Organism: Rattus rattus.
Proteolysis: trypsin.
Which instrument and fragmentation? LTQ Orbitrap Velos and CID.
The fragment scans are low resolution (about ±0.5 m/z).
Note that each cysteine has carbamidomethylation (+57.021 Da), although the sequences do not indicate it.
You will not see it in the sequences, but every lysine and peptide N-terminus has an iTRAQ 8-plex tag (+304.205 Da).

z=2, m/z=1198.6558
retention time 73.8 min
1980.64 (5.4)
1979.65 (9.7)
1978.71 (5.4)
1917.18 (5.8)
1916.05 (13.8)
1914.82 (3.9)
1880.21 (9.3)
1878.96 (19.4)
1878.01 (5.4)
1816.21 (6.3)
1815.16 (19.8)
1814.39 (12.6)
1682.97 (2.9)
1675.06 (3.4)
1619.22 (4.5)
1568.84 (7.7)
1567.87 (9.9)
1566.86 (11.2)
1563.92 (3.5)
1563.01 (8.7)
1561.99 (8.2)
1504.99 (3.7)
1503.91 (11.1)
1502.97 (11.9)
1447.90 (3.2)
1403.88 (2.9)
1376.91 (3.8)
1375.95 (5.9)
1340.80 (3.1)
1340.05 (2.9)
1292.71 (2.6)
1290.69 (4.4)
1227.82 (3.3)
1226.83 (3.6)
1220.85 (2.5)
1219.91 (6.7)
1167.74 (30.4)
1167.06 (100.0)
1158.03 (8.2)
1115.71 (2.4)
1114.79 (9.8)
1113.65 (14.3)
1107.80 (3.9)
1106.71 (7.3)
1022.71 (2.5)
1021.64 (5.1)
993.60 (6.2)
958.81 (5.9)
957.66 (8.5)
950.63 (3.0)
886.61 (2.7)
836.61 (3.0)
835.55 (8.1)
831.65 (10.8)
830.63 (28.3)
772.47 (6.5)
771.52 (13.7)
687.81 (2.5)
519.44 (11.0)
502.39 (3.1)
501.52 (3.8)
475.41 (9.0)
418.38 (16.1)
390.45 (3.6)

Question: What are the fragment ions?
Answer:
  835.55 y7
  950.63 y8 +D
  1021.64 y9 +A
  1290.69 y12 +LGV
  1403.88 y13 +L
  1566.86 y14 +Y
  1878.01 y17 +PVD
  418.38 b1 +I
  519.44 b2 +T
  830.63 b5 +PVD
  993.60 b6 +Y
  1106.71 b7 +L
  1219.91 b8 +L
  1375.95 b10 +GV
  1561.99 b12 +AD
  1675.06 b13 +L
  501.52 b2-H2O
  1815.16 b15-H2O
  390.45 a1
  831.65 b5 iso1
  836.61 y7 iso1
  1022.71 y9 iso1
  1107.80 b7 iso1
  1220.85 b8 iso1
  1376.91 b10 iso1
  1563.01 b12 iso1
  1567.87 y14 iso1
  1816.21 b15-H2O iso1

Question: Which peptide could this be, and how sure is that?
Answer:
1) ITPVDYLLGVADLTGELM[+15.9949]R, probability 99%

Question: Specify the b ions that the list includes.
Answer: b1, b2, b5, b6, b7, b8, b10, b12 and b13.